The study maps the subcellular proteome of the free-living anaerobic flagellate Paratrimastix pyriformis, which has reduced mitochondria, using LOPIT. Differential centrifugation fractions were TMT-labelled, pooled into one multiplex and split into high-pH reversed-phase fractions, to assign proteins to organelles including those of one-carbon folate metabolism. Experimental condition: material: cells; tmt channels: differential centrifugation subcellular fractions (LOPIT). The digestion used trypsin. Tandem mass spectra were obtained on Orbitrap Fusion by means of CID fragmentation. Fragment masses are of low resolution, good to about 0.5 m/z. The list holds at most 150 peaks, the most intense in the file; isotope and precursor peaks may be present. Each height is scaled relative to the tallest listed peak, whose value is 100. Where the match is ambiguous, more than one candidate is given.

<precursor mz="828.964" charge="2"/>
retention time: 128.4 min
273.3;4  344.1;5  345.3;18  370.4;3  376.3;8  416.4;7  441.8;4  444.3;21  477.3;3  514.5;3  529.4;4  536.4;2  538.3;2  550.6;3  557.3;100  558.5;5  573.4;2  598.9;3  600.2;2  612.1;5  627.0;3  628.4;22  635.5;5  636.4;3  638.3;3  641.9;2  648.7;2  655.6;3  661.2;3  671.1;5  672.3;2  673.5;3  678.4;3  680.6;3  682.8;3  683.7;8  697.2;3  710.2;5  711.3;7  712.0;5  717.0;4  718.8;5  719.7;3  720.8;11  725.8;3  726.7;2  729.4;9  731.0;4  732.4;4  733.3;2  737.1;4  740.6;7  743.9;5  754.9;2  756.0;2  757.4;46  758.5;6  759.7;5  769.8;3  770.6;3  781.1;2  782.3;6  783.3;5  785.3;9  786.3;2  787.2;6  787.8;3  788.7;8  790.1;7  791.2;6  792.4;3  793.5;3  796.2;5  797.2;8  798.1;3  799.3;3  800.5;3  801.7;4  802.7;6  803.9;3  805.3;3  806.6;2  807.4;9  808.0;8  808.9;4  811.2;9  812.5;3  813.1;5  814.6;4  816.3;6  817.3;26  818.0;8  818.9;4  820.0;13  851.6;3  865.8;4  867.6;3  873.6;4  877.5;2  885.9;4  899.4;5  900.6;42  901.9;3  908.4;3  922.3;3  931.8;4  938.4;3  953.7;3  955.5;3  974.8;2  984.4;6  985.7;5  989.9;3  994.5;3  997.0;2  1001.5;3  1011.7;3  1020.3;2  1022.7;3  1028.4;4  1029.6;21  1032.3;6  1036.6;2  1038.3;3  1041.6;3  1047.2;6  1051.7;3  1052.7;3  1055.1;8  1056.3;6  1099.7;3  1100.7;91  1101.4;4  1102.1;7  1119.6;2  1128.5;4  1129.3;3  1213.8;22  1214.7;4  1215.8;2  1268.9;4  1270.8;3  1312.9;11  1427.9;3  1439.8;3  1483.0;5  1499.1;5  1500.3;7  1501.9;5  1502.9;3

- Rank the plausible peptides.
  (+229.16)-DVIAEPMDLGLVR [very high, 99%]

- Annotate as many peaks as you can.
  900.6 y8; 1029.6 y9; 1100.7 y10; 1312.9 y12; 345.3 b1; 628.4 b4; 757.4 b5; 985.7 b7; 1270.8 b10; 1483.0 b12; 416.4 a2; 529.4 a3; 729.4 a5; 444.3 y4 or b2; 557.3 y5 or b3; 1213.8 y11 or b9; 820.0 precursor-H2O++; 758.5 b5 13C

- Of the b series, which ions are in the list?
  b1, b4, b5, b7, b10 and b12.